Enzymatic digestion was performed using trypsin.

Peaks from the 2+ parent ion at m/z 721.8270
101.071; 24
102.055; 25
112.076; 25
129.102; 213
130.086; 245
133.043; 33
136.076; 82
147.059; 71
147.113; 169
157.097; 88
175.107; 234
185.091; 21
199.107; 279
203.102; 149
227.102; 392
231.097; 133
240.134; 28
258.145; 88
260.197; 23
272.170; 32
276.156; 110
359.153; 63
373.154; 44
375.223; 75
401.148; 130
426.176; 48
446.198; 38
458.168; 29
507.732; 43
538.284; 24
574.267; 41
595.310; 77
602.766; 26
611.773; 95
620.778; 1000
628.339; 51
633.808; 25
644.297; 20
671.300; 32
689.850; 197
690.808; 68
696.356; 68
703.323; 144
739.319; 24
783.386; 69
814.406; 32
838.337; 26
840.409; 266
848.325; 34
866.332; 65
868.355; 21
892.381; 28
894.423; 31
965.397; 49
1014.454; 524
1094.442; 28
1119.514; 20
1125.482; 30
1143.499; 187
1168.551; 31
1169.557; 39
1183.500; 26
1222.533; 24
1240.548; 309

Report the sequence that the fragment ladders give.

For the precursor at m/z 721.8270 in charge state 2+, the neutral mass is 1441.639 Da.

y ions in order from the C-terminus, measured from water plus a proton (19.018):
y1 147.113: +128.095 = K
y2 276.156: +129.043 = E
y3 375.223: +99.067 = V
y4 538.284: +163.061 = Y
y5 595.310: +57.026 = G
y6 696.356: +101.046 = T
y7 783.386: +87.030 = S
y8 840.409: +57.023 = G
y? 1014.454: +174.045 = a gap consistent with S + S
y? 1143.499: +129.045 = E
y? 1240.548: +97.049 = P
What remains between the final y ion and the whole peptide (MH+)? 202.10 = a gap consistent with T + T

Putting the steps together: [202.10 Da]PE[174.045 Da]GSTGYVEK. This is not a full sequence.

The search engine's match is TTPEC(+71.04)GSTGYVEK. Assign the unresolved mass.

- TT: calculated 202.095, observed 202.10
- C(+71.04): calculated 174.046, observed 174.045
Whole peptide: calculated 1441.640 Da, measured 1441.639.

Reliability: strong
Identified fragments: 102.055 is immonium E, 129.102 is y(1)-18, 130.086 is y(1)-17, 136.076 is immonium Y, 147.113 is y(1), 175.107 is a(2), 185.091 is b(2)-18, 199.107 is internal TP, 203.102 is b(2), 227.102 is internal PE, 258.145 is y(2)-18, 276.156 is y(2), 375.223 is y(3), 401.148 is internal PEC(+71.04), 458.168 is internal PEC(+71.04)G, 507.732 is y(9)(2+), 538.284 is y(4), 595.310 is y(5), 611.773 is y(11)-18(2+), 620.778 is y(11)(2+), 671.300 is y(12)(2+), 696.356 is y(6), 783.386 is y(7), 840.409 is y(8), 1014.454 is y(9), 1125.482 is y(10)-18, 1143.499 is y(10), 1222.533 is y(11)-18, 1240.548 is y(11)